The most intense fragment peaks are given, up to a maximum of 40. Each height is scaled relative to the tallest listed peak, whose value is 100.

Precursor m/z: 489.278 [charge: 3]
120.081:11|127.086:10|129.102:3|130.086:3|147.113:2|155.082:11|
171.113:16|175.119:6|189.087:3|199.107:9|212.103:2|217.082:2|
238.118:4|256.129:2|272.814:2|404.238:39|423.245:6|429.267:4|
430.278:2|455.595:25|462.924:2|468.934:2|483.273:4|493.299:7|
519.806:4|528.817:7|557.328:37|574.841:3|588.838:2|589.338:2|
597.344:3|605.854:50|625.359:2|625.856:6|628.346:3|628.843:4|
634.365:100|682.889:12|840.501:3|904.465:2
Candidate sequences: {"TPGPGAQSALRALAR": "very strong, 99%"}
Chemical formula: C62H108N22O19
Monoisotopic mass: 1464.8161 Da
Matched intensity: 89%
Protein match: 40S ribosomal protein S14 (LOC113500782, A0A7E5WBC0)
Precursor neutral mass: 1464.812 Da
Residues the ladder does not order: S8-R11, A12-A14
Explained peaks: 175.119: y1; 430.278: y4; 429.267: y8++; 493.299: y9++; 528.817: y10++; 557.328: y11++; 605.854: y12++; 404.238: y12+++; 634.365: y13++; 423.245: y13+++; 682.889: y14++; 455.595: y14+++; 199.107: b2; 256.129: b3; 840.501: y8-NH3; 519.806: y10-H2O++; 597.344: y12-NH3++; 625.359: y13-H2O++; 625.856: y13-NH3++; 238.118: b3-H2O; 171.113: a2; 483.273: prec-H2O+++; 127.086: int(PG-CO); 155.082: int(PG); 212.103: int(GPG)

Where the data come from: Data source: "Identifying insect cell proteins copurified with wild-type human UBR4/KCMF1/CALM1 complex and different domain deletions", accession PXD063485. The specimen is from Trichoplusia ni. Sample details: strain: High Five cells; material: purified recombinant human UBR4/KCMF1/CALM1 complex with copurified insect proteins; extract: HisTrap affinity and size-exclusion purification. The protein sample was treated with trypsin for digestion. Measured on Orbitrap Exploris 480 (HCD).